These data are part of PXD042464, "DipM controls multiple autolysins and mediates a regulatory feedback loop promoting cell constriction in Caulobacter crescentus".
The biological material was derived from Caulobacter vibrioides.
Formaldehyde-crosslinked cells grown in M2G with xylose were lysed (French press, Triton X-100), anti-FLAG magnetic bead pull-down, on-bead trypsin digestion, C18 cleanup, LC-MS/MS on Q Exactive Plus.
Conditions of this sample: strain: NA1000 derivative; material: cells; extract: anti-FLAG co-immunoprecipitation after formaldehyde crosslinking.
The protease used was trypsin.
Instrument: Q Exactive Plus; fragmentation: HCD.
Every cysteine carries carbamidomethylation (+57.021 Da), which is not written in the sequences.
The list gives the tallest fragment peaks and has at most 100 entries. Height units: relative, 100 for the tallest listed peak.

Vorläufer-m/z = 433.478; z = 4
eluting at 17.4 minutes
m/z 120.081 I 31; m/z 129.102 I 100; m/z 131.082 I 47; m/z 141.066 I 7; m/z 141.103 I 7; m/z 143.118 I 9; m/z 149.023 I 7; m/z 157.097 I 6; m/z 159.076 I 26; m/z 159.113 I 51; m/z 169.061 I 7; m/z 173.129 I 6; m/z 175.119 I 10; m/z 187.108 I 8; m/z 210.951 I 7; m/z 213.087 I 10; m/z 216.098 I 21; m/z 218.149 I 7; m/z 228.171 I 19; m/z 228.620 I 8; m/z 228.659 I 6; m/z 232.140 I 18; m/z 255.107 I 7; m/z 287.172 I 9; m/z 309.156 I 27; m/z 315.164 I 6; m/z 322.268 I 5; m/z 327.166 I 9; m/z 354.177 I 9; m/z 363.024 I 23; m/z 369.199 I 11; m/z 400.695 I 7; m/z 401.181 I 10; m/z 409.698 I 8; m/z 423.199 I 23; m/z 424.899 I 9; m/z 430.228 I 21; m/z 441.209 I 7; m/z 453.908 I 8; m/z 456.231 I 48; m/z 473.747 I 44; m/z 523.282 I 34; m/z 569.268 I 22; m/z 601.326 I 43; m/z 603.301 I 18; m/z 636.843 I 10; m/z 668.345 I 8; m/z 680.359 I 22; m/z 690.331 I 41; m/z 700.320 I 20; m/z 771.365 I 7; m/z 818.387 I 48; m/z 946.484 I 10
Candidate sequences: {"QGSVSAGVVKQSFSHGR": "99%"}
Chemical formula: C73H119N25O24
Calculated monoisotopic mass: 1729.8860 Da
Explained intensity: 79%
Backbone bonds with an ion: 12 of 16
Source protein: Translation initiation factor IF-2 (infB, Q9AC25)
Location: 22-38
Order taken from the database: Q1-V4, G7-V8
Annotation: 120.081 (Imm-F) | 129.102 (int GV-CO) | 131.082 (int SA-CO) | 141.066 (int SA-H2O) | 157.097 (int GV) | 159.076 (int SA) | 159.113 (int SV-CO) | 169.061 (b2-NH3) | 175.119 (y1) | 187.108 (int SV) | 216.098 (int QS) | 228.171 (int VK) | 228.620 (y4++) | 232.140 (y2) | 255.107 (b3-H2O) | 315.164 (int VSAG) | 354.177 (b4-H2O) | 369.199 (y3) | 400.695 (y7-H2O++) | 401.181 (y7-NH3++) | 409.698 (y7++) | 424.899 (y12+++) | 441.209 (b5-H2O) | 453.908 (y13+++) | 456.231 (y4) | 473.747 (y8++) | 523.282 (y9++) | 569.268 (b7-H2O) | 601.326 (y11++) | 603.301 (y5) | 636.843 (y12++) | 680.359 (y13++) | 690.331 (y6) | 818.387 (y7) | 946.484 (y8)